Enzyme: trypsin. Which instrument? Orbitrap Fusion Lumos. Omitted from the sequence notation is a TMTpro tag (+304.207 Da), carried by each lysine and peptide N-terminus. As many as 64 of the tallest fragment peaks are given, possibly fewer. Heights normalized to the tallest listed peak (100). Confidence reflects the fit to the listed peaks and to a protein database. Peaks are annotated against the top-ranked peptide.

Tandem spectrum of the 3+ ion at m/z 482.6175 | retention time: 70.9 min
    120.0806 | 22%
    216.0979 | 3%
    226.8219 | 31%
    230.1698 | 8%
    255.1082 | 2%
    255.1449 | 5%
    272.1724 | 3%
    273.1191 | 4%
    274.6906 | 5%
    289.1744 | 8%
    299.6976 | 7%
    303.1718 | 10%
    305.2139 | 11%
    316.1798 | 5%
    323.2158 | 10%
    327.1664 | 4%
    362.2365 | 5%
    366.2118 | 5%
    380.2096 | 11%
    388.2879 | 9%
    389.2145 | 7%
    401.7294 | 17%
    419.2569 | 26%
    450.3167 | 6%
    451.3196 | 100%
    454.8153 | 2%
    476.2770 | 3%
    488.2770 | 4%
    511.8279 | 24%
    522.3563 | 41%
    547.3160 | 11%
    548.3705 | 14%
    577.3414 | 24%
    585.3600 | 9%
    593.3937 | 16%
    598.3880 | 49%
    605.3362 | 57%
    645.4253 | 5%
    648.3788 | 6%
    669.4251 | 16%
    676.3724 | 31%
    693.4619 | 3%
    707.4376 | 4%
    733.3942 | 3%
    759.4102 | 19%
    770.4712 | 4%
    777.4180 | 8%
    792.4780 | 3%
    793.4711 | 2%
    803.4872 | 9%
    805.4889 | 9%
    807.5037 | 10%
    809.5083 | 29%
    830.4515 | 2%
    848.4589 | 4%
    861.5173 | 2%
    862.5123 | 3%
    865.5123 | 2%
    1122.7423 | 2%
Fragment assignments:
y1 +K	451.3196
y2 +F	598.3880
y2^2	299.6976
y3 +A	669.4251
y4 +T	770.4712
b1 +G	362.2365
b2 +G	419.2569
b3 +W	605.3362
b4 +A	676.3724
b5 +T	777.4180
b6 +A	848.4589
b5-H2O	759.4102
b6-H2O	830.4515
a3	577.3414
a4	648.3788
imm. F	120.0806
tag ion	305.2139
Hits:
1) GGWATAFK - very strong, 99%
Modified residues: only the fixed ones
Error: -1.2 ppm
Explained intensity: 52%